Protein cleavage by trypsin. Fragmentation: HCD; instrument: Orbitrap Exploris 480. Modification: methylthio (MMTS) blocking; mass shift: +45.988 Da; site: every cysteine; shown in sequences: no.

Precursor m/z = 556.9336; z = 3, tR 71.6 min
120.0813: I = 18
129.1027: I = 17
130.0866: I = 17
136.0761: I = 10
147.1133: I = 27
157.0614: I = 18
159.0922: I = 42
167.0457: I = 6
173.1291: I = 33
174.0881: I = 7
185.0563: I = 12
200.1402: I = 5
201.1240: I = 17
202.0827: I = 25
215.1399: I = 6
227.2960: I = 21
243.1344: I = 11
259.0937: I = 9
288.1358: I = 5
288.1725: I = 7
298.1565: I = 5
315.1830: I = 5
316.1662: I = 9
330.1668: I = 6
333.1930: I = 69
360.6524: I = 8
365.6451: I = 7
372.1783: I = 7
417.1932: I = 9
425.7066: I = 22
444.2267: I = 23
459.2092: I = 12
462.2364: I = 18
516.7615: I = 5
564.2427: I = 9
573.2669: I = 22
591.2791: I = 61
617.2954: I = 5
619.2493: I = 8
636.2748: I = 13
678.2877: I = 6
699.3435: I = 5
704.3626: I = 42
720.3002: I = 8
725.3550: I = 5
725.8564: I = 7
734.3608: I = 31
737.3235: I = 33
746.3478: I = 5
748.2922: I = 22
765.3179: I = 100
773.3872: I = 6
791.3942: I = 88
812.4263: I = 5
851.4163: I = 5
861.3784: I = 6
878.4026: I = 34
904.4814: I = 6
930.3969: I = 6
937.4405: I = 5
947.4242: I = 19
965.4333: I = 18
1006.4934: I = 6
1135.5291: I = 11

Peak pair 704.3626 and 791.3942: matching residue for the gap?
The gap is 87.0316, which matches serine (S), residue mass 87.0320.

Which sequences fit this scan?
SNYRDELSLEEWK
Reliability: confident

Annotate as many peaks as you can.
129.1027 y1-H2O; 130.0866 y1-NH3; 136.0761 imm(Y); 147.1133 y1; 159.0922 imm(W); 173.1291 internal LS-CO; 174.0881 a2; 185.0563 b2-NH3; 201.1240 internal LS; 202.0827 b2; 215.1399 internal EL-CO; 243.1344 internal EL; 259.0937 internal EE; 315.1830 y2-H2O; 316.1662 y2-NH3; 330.1668 internal ELS; 333.1930 y2; 372.1783 internal LEE; 444.2267 y3-H2O; 459.2092 internal SLEE; 462.2364 y3; 564.2427 internal YRDE; 573.2669 y4-H2O; 591.2791 y4; 619.2493 b5-NH3; 636.2748 b5; 704.3626 y5; 725.3550 y11-H2O^2; 725.8564 y11-H2O^2 isotope; 734.3608 y11^2; 737.3235 a6; 748.2922 b6-NH3; 765.3179 b6; 773.3872 y6-H2O; 791.3942 y6; 861.3784 b7-NH3; 878.4026 b7; 904.4814 y7; 937.4405 a8; 947.4242 b8-H2O; 965.4333 b8

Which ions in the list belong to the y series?
y1, y2, y3, y4, y5, y6, y7 and y11.

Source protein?
Eukaryotic translation initiation factor 5B (AT9943_LOCUS5686, A0A7G2E3E1), residues 1270 to 1282; it is shared, with other genes numbering 6.